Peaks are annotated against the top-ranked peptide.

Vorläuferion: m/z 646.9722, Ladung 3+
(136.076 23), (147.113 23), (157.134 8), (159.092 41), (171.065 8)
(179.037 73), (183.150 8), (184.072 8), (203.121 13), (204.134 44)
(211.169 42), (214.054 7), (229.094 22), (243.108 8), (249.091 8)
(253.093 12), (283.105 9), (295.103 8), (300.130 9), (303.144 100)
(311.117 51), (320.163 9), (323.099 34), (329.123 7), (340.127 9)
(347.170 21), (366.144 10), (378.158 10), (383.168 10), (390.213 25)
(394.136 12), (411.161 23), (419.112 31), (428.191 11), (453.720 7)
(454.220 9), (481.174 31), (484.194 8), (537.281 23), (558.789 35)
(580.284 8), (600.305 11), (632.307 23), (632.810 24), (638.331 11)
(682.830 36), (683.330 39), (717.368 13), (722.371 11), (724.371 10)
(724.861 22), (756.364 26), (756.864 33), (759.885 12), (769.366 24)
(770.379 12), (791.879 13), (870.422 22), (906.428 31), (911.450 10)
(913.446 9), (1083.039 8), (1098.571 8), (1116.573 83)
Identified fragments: y1 +K 147.113, y2 +G 204.134, y3 +W 390.213, y4 +F 537.281, y5 +T 638.331, y6 +M 769.366, y7 +H 906.428, y7++ 453.720, y9 +PL 1116.573, y9++ 558.789, y10++ +M[+15.9949] 632.307, y11++ +T 682.830, y12++ +F 756.364, y13++ +A 791.879, b3 +GAN 243.108, b5 +NA 428.191, y9-H2O 1098.571, y10-CH4SO++ 600.305, y13-CH4SO++ 759.885, b4-NH3 340.127, b5-NH3 411.161, internal ANN 300.130, internal AFT 320.163, immonium W 159.092, y10++ 13C 632.810, y11++ 13C 683.330, y12++ 13C 756.864
Candidate peptides:
1) GANNAFTM[+15.9949]PLHMTFWGK (99%)
Calculated monoisotopic mass: 1937.8917 Da; Precursor mass error: +1.6 ppm; Backbone bonds with an ion: 13 of 16; Organism: Homo sapiens; Precursor neutral mass: 1937.895 Da; Order taken from the database: G1-N3, P9-L10

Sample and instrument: Sample origin: Homo sapiens. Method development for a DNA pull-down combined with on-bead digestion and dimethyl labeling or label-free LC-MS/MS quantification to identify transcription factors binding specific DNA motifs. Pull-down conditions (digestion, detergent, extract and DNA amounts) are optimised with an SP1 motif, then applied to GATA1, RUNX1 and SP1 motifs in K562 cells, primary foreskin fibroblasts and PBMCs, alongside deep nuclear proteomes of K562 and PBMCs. Sample conditions: method: label-free. Which fragmentation method? HCD.